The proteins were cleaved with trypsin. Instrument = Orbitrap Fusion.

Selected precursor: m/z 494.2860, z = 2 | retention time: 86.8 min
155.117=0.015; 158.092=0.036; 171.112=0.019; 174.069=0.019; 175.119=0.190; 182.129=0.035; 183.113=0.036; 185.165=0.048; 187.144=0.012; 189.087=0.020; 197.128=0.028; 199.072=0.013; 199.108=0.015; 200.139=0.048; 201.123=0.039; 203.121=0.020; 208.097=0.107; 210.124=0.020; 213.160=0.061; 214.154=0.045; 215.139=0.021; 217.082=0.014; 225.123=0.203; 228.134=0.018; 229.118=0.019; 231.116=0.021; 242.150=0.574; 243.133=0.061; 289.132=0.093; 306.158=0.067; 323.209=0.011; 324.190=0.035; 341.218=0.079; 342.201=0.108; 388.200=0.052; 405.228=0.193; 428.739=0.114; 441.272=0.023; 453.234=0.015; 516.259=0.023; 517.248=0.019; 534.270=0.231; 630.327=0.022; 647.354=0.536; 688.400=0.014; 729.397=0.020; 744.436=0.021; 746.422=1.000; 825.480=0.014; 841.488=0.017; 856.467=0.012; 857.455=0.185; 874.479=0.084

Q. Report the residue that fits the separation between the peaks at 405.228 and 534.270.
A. The residue mass of glutamate (E) is 129.043, which matches the gap of 129.042.

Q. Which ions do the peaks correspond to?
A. 746.422 [y6], 242.150 [b2], 647.354 [y5], 534.270 [y4], 225.123 [b2-NH3], 405.228 [y3], 175.119 [y1], 857.455 [y7-NH3], 428.739 [y7-H2O 2+], 342.201 [VLE internal], 289.132 [y2-NH3], 874.479 [y7], 341.218 [b3], 306.158 [y2], 213.160 [VL internal], 243.133 [LE internal], 388.200 [y3-NH3], 200.139 [QV-CO internal], 185.165 [VL-CO internal], 214.154 [a2], 201.123 [EV-CO internal], 158.092 [y1-NH3], 324.190 [b3-NH3], 516.259 [y4-H2O], 441.272 [VLEV internal], 630.327 [y5-NH3], 231.116 [VM internal], 215.139 [LE-CO internal], 203.121 [VM-CO internal], 729.397 [y6-NH3], 517.248 [y4-NH3], 229.118 [EV internal], 228.134 [QV internal], 856.467 [y7-H2O], 323.209 [b3-H2O]

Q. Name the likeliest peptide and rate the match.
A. LQVLEVMR
Confidence: near certain, 99%

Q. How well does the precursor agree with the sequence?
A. The deviation from the calculated m/z of 494.2864 is -0.8 ppm.

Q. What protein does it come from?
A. Hydrolase, alpha/beta fold family (SPO1289, Q5LTX1, Ruegeria pomeroyi), residues 133 to 140.

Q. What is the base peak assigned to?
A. The peak at m/z 746.422 comes from y6, that is, the last 6 residues (VLEVMR), charge 1+.